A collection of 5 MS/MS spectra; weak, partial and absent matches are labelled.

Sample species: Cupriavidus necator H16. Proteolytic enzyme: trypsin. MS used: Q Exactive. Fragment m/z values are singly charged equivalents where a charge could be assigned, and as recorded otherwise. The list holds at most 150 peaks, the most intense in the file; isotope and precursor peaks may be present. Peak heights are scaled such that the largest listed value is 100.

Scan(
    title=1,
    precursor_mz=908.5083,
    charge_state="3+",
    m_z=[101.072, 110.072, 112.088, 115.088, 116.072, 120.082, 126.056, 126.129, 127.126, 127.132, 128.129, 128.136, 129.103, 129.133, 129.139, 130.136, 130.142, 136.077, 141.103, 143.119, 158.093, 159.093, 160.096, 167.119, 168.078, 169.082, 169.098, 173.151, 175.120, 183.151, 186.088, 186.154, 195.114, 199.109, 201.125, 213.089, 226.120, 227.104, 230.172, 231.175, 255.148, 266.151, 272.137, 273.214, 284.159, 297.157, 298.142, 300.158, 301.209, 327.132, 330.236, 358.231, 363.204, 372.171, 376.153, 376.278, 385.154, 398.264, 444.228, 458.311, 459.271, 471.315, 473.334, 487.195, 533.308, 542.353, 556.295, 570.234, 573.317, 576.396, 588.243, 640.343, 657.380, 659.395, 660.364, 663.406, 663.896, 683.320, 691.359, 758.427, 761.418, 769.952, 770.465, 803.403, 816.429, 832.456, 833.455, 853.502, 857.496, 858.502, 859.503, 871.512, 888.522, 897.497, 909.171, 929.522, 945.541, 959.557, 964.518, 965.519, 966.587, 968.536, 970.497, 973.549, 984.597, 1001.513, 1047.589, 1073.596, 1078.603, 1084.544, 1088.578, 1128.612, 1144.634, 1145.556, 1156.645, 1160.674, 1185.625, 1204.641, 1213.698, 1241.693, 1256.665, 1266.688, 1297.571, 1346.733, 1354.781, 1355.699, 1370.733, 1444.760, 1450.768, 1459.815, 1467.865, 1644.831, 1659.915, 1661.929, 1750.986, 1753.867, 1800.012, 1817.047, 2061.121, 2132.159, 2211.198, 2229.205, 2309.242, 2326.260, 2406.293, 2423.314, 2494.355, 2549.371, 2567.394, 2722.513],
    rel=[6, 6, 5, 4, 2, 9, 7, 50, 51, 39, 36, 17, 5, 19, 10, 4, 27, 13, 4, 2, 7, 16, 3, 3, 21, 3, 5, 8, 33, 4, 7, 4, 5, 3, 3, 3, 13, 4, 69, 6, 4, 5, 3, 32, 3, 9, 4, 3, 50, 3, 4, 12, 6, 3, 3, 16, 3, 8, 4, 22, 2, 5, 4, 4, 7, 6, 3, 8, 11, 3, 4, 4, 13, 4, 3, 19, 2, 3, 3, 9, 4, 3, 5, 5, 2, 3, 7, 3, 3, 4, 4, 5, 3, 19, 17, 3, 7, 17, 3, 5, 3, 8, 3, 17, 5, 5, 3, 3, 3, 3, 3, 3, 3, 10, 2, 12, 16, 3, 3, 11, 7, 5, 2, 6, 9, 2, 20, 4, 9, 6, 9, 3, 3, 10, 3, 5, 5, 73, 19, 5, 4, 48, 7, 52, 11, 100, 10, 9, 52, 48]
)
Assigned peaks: no assignments
Plausible peptides: no reliable match

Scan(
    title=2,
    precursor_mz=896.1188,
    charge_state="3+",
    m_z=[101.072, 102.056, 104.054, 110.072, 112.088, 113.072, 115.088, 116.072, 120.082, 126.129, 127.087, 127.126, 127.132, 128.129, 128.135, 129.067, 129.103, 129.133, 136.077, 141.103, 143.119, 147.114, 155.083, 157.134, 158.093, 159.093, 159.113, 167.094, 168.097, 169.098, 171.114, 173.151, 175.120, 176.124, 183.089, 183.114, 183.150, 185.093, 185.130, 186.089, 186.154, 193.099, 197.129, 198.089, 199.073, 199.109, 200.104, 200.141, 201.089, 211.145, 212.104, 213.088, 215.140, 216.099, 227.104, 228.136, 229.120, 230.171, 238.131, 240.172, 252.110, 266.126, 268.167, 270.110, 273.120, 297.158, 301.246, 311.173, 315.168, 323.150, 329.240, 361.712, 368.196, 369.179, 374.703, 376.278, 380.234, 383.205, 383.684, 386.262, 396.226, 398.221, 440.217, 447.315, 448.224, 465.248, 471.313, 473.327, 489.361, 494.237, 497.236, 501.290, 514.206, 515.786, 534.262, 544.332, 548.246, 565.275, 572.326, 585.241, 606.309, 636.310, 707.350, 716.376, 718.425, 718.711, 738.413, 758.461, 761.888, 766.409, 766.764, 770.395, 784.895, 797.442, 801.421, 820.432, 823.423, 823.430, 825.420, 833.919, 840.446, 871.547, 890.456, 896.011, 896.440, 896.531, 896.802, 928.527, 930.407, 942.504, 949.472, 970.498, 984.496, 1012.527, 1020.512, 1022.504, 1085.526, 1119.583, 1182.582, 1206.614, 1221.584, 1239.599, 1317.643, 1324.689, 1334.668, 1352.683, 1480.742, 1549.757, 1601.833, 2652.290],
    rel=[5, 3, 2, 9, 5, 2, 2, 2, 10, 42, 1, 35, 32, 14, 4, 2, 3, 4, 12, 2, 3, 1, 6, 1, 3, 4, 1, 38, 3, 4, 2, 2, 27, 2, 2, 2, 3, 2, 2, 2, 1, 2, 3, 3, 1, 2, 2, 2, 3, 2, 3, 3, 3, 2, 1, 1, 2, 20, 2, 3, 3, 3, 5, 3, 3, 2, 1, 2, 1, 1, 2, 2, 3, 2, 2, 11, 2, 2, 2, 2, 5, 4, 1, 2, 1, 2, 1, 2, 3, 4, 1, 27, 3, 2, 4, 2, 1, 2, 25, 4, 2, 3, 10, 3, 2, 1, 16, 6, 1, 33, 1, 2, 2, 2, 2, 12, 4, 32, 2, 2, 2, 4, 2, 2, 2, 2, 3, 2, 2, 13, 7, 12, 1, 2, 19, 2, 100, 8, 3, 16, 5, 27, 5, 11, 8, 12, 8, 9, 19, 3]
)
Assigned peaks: imm. Q 101.072, imm. E 102.056, imm. H 110.072, imm. R-NH3 112.088, imm. F 120.082, tag reporter 126.129, internal PG-CO 127.087, tag reporter 127.126, tag reporter 127.132, tag reporter 128.129, tag reporter 128.135, internal AG 129.067, tag reporter 129.133, internal GL-CO 143.119, internal PG 155.083, internal LA-CO 157.134, y1-NH3 158.093, internal GL 171.114, y1 175.120, y1 iso1 176.124, internal DP-CO 185.093, internal LA 185.130, internal QS-H2O 198.089, internal AAG 200.104, internal AE 201.089, internal DP 213.088, internal QS 216.099, tag ion 230.171, internal AH(+57.02)-CO 238.131, internal H(+57.02)G 252.110, internal AH(+57.02) 266.126, internal PGL 268.167, internal DPG 270.110, y2-NH3 273.120, internal QSV-H2O 297.158, internal QSV 315.168, b5-H2O^2 374.703, b2 386.262, internal PGLQ 396.226, y4 494.237, b3 501.290, internal H(+57.02)GFD 514.206, b8-H2O^2 534.262, a4 544.332, y5-NH3 548.246, y5 565.275, b4 572.326, y6 636.310, y7 707.350, a5 738.413, b5 766.409, y16^2 801.421, y8 820.432, b6 823.423, b14-NH3^2 825.420, b14^2 833.919, a7 942.504, y9 949.472, b7 970.498, y10 1020.512, b8 1085.526, y11 1119.583, b9 1182.582, y12 1206.614, b10-H2O 1221.584, b10 1239.599, y13-NH3 1317.643, a11 1324.689, y13 1334.668, b11 1352.683, b12 1480.742, b13-H2O 1549.757, y16 1601.833
Plausible peptides:
#1 (+229.16)-GVDAH(+57.02)GFDPGLQSVAELAAAGFDR (90%)

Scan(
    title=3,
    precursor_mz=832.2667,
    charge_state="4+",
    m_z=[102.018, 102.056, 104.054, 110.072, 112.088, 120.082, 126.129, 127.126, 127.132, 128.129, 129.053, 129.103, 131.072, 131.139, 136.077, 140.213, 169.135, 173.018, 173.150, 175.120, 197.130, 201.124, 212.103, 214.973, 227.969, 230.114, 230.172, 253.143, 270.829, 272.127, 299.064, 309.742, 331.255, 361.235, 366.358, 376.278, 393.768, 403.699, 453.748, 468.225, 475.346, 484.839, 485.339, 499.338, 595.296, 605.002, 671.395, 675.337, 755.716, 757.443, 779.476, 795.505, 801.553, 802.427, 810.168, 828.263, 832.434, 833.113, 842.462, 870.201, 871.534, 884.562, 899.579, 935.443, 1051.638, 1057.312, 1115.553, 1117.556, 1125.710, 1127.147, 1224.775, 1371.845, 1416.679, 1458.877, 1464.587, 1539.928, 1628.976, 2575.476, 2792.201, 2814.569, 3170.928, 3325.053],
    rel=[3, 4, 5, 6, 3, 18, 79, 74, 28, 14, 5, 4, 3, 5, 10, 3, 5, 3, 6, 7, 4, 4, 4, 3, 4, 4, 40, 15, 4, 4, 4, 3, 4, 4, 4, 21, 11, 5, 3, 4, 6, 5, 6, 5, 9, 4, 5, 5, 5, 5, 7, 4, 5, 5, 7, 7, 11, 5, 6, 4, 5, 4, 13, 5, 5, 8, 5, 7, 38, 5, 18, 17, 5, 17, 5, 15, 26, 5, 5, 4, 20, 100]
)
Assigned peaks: imm. E 102.056, imm. F 120.082, tag reporter 126.129, tag reporter 127.126, tag reporter 127.132, tag reporter 128.129, tag reporter 131.139, tag ion 230.172, y1 376.278, b4^2 393.768, y2 475.346, b11^2 779.476, b13^2 871.534, y12^2 884.562, y6 899.579, b7 1125.710, b8 1224.775, b9 1371.845, b10 1458.877, b11-H2O 1539.928, b12 1628.976, precursor 3325.053
Plausible peptides:
#1 (+229.16)-AGK(+229.16)APIEVFSVAINNVK(+229.16)PVVEVK(+229.16) as its M+1 isotope (98%)

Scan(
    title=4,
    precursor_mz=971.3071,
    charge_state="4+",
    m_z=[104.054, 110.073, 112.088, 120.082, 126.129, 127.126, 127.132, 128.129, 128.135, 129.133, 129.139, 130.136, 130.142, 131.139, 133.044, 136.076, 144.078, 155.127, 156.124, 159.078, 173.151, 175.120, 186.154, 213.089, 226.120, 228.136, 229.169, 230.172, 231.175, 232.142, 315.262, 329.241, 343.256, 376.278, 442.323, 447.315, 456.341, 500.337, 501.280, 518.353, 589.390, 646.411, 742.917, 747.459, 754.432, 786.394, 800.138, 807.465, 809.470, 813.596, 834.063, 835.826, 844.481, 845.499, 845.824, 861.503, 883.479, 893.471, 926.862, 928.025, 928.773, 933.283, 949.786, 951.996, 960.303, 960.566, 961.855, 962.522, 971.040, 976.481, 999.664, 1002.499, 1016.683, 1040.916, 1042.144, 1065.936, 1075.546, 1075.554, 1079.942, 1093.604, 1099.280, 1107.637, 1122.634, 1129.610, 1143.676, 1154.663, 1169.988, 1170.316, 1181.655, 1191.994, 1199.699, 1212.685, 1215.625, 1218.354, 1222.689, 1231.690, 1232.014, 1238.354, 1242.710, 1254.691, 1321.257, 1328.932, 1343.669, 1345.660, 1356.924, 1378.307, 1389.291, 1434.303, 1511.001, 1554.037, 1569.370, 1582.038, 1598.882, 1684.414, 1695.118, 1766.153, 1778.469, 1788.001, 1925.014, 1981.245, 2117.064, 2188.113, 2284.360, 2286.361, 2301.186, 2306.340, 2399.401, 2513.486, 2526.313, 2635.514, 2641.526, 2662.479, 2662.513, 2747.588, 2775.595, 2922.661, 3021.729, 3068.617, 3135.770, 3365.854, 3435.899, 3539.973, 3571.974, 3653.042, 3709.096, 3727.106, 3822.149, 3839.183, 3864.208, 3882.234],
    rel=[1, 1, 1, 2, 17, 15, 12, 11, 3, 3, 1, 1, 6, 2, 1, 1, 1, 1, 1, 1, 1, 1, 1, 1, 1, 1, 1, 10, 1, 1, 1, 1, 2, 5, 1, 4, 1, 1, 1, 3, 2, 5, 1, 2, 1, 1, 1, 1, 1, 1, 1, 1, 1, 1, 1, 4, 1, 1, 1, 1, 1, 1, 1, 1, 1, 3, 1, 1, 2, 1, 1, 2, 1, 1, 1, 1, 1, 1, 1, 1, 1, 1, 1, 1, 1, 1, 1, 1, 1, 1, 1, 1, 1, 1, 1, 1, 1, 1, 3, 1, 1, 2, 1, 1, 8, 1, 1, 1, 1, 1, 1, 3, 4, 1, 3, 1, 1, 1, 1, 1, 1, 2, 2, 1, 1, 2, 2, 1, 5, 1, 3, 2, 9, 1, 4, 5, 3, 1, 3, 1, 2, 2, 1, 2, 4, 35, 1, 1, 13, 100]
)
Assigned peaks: imm. F 120.082, tag reporter 126.129, tag reporter 127.126, tag reporter 127.132, tag reporter 128.129, tag reporter 128.135, tag reporter 129.133, tag reporter 129.139, tag reporter 130.136, tag reporter 130.142, tag reporter 131.139, internal PGA 226.120, tag ion 230.172, tag ion iso1 231.175, a1 315.262, b1 343.256, y1 376.278, y2 447.315, b2 456.341, b5^2 500.337, y3 518.353, y4 589.390, y5 646.411, y12^2 742.917, y6 747.459, b17^3 800.138, b3 813.596, y7-NH3 844.481, y7 861.503, y8 960.566, y24^3 961.855, b5 999.664, y9 1107.637, b17^2 1199.699, a6 1328.932, b6 1356.924, b8 1511.001, a9 1554.037, b9 1582.038, y13 1598.882, b10 1695.118, b11 1766.153, b13 1981.245, y18 2117.064, y19 2188.113, b16 2284.360, y20 2301.186, y23 2526.313, b19 2662.513, a20 2747.588, b20 2775.595, b21 2922.661, b22 3021.729, b23 3135.770, b27 3435.899, y28 3539.973, precursor 3882.234
Plausible peptides:
#1 (+229.16)-ILK(+229.16)GEK(+229.16)PGAIASQTSDNLELFVNTGAAAK(+229.16) with a sodium ion in place of a proton (+21.982 Da) (unlocalised) (90%)

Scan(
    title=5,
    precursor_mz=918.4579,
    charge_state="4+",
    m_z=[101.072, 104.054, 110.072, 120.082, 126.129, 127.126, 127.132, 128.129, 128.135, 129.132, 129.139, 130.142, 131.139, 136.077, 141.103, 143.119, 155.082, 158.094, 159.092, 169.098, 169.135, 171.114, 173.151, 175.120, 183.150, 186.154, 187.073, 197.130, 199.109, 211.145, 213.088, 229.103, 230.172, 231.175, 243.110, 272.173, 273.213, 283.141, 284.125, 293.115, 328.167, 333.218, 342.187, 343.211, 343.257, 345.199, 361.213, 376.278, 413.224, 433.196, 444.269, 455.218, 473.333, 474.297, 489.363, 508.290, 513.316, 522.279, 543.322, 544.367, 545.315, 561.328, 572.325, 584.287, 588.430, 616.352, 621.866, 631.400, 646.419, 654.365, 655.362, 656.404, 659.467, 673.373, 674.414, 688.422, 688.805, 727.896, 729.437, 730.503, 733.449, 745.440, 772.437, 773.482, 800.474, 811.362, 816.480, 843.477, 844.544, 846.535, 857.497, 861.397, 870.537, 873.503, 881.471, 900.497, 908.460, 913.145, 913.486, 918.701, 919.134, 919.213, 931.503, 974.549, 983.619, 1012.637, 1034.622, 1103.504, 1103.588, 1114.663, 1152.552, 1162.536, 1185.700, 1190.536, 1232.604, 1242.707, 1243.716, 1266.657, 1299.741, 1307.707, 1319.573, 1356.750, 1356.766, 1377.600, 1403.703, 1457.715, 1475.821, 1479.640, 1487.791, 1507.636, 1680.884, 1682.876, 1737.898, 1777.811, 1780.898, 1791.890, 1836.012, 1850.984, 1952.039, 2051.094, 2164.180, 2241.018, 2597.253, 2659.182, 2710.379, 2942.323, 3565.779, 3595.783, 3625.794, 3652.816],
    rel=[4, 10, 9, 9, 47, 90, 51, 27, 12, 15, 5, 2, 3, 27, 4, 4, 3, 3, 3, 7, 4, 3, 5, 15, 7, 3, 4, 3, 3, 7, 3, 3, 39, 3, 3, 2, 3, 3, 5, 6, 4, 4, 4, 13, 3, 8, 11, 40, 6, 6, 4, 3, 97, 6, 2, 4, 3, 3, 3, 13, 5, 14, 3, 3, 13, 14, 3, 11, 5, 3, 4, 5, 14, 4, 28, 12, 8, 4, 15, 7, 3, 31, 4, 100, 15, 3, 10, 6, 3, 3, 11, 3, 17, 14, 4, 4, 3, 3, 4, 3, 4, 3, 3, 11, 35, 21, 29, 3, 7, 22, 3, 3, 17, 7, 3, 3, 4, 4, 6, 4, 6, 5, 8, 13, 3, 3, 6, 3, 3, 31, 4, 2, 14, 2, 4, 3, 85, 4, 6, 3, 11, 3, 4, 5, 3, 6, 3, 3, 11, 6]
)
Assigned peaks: imm. Q 101.072, imm. M 104.054, imm. F 120.082, tag reporter 126.129, tag reporter 127.126, tag reporter 127.132, tag reporter 128.129, tag reporter 128.135, tag reporter 129.132, tag reporter 129.139, tag reporter 130.142, tag reporter 131.139, imm. Y 136.077, y1-NH3 158.094, imm. W 159.092, y1 175.120, tag ion 230.172, tag ion iso1 231.175, y3 343.211, b1 345.199, y5 513.316, b4 572.325, b5-H2O 655.362, b5 673.373, b6 772.437, b7 843.477, b8 900.497, y10 1232.604, b12 1403.703, y13 1457.715
Plausible peptides:
#1 (+229.16)-DGGLTVAGYDQPMMAAGIAYGPAFEEQWGIPAR as its M+2 isotope (35%)
#2 something unlisted (65%)